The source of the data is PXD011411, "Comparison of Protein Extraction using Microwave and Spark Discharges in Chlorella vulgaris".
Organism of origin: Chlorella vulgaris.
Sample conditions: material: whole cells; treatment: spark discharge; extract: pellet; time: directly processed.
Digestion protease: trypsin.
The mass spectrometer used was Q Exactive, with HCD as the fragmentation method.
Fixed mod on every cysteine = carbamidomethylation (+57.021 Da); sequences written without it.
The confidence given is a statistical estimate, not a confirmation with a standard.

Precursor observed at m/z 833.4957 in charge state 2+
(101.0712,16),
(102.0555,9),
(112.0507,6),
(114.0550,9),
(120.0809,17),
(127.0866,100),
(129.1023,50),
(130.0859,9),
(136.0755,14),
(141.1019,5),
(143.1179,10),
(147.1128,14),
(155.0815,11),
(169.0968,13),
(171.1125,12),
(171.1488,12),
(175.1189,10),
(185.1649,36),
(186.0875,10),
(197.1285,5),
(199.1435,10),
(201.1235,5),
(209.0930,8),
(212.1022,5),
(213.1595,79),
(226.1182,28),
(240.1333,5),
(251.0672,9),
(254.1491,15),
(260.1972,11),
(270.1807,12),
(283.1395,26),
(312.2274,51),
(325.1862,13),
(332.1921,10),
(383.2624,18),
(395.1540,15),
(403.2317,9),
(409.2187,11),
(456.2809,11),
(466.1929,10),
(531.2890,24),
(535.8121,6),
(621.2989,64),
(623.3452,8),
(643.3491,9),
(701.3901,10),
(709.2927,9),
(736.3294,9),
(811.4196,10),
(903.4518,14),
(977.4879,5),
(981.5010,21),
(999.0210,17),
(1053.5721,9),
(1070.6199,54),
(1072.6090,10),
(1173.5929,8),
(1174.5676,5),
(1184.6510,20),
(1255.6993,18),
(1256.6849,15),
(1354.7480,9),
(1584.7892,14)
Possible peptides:
  VLVVANPANTNSLILK, probability 90%
Molecular formula: C75H132N20O22; Mass error: -3.4 ppm; Bonds covered: 7 of 15; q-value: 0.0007; Protein: Malate dehydrogenase (D9Q98_009161, A0A9D4TPA7); Position in protein: 127-142; Species: Chlorella vulgaris; Residues the ladder does not order: V1-L2, P7-I14
Labelled peaks:
  129.10 y1-H2O
  130.09 y1-NH3
  147.11 y1
  185.16 a2
  213.16 b2
  260.20 y2
  270.18 int(VVA)
  283.14 int(ANP)
  312.23 b3
  383.26 int(LVVA)
  535.81 y10++
  1070.62 y10
  1184.65 y11
  1255.70 y12